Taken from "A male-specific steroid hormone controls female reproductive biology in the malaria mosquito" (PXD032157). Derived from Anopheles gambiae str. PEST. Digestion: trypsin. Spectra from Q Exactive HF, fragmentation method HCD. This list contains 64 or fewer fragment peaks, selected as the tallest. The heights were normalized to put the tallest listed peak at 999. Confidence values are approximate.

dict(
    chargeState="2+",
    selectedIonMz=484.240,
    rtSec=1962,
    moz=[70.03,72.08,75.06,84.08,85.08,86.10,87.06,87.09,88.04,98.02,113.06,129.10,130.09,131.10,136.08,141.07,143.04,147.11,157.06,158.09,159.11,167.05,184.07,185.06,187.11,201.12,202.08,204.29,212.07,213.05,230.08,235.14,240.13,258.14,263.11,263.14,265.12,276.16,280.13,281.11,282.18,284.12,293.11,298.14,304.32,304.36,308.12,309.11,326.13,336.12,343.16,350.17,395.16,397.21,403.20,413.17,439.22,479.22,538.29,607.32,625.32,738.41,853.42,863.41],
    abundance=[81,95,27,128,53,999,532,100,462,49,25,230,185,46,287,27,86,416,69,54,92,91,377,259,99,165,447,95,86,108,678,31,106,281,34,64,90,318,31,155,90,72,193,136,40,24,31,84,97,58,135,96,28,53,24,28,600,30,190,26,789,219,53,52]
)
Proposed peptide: NDISVYEK
Probability: 99%
Chemical formula: C42H66N10O16; Matched intensity: 77%; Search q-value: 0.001; Neutral mass: 966.465 Da
Identified fragments: 72.08: immonium V, 84.08: immonium K-NH3, 86.10: immonium L/I, 87.06: a(1), 88.04: immonium D, 129.10: y(1)-H2O, 130.09: y(1)-NH3, 136.08: immonium Y, 147.11: y(1), 159.11: internal-SV-CO, 187.11: internal-SV, 201.12: internal-IS, 202.08: a(2), 212.07: b(2)-H2O, 213.05: b(2)-NH3, 230.08: b(2), 235.14: internal-VY-CO, 258.14: y(2)-H2O, 263.14: internal-VY, 265.12: internal-YE-CO, 276.16: y(2), 293.11: internal-YE, 326.13: b(3)-NH3, 343.16: b(3), 350.17: internal-SVY, 413.17: b(4)-NH3, 439.22: y(3), 479.22: internal-SVYE, 538.29: y(4), 625.32: y(5), 738.41: y(6), 853.42: y(7)